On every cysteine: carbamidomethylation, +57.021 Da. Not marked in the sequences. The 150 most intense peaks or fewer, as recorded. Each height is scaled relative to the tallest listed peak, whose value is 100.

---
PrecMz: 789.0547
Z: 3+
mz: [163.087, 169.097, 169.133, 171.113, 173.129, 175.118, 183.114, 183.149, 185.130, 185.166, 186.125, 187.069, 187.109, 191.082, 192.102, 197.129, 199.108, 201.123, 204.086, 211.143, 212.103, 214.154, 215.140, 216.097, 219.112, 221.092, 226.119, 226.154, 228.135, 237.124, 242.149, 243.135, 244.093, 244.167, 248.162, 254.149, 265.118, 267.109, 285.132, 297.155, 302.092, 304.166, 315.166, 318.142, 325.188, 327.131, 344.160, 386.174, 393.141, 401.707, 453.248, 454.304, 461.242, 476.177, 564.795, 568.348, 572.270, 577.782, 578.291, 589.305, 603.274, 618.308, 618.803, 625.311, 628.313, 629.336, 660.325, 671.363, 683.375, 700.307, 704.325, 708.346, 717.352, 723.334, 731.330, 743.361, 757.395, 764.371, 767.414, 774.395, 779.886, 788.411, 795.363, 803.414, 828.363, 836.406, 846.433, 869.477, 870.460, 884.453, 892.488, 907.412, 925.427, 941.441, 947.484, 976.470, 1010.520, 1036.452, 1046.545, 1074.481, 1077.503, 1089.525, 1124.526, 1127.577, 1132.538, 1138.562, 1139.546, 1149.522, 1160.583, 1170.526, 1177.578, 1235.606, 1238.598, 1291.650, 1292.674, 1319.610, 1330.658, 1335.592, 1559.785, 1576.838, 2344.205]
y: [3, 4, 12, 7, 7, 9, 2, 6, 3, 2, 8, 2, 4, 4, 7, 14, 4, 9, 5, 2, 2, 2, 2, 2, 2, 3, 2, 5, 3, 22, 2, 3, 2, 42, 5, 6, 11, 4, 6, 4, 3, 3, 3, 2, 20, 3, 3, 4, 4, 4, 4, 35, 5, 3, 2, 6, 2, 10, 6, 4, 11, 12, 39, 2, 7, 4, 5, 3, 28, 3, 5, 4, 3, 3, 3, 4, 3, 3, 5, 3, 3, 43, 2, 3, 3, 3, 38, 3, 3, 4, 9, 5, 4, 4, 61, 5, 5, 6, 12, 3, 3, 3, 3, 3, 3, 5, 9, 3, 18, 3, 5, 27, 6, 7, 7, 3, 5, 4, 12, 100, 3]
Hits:
1. YTPVQQGNM[+15.9949]GLNVTYGGDPIPK 99%
Modifications: oxidation on M9 | Chemical formula: C104H161N27O34S | Calculated mass: 2364.1420 Da | Error: +0.1 ppm | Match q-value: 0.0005 | Organism: Danio rerio | Observed mass: 2364.142 Da
Ions assigned: 244.167 y2 +PK, 454.304 y4 +PI, 683.375 y7 +GGD, 846.433 y8 +Y, 947.484 y9 +T, 1046.545 y10 +V, 1160.583 y11 +N, 265.118 b2 +YT, 461.242 b4 +PV, 589.305 b5 +Q, 717.352 b6 +Q, 774.395 b7 +G, 1319.610 b12, 226.154 y2-H2O, 344.160 b3-H2O, 572.270 b5-NH3, 1074.481 b10-H2O, 237.124 a2, 297.155 internal NVT-H2O, 315.166 internal NVT, 325.188 internal PVQ, 327.131 internal GGDP, 393.141 internal YGGD, 453.248 internal PVQQ

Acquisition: Sample origin: Danio rerio. Experimental condition: material: regenerating mandible tissue. Proteins were subjected to digestion with trypsin. The spectra were recorded on Q Exactive HF. The software merged each recognised isotope cluster into one peak at charge 1.